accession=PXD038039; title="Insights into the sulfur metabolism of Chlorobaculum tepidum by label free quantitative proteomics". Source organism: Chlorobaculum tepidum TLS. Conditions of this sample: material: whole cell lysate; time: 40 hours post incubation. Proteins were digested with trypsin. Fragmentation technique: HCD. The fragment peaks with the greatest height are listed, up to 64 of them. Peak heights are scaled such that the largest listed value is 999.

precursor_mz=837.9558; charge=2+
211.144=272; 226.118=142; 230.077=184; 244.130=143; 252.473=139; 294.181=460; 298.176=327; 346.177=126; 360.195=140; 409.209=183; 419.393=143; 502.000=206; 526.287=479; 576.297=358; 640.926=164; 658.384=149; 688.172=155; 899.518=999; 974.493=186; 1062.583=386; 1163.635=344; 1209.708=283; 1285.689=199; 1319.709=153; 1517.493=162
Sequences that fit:
- GGIQGVTYPLISDINK (0.90)
PTMs: none
Theoretical neutral mass: 1673.8988 Da
Mass error: -1.1 ppm
Share of listed intensity explained: 44%
Peak assignments:
211.144=272 unassigned; 226.118=142 unassigned; 230.077=184 unassigned; 244.130=143 y2-NH3; 252.473=139 unassigned; 294.181=460 unassigned; 298.176=327 unassigned; 346.177=126 unassigned; 360.195=140 unassigned; 409.209=183 unassigned; 419.393=143 unassigned; 502.000=206 unassigned; 526.287=479 int PLISD; 576.297=358 y5; 640.926=164 unassigned; 658.384=149 unassigned; 688.172=155 unassigned; 899.518=999 y8; 974.493=186 unassigned; 1062.583=386 y9; 1163.635=344 y10; 1209.708=283 unassigned; 1285.689=199 unassigned; 1319.709=153 y12; 1517.493=162 unassigned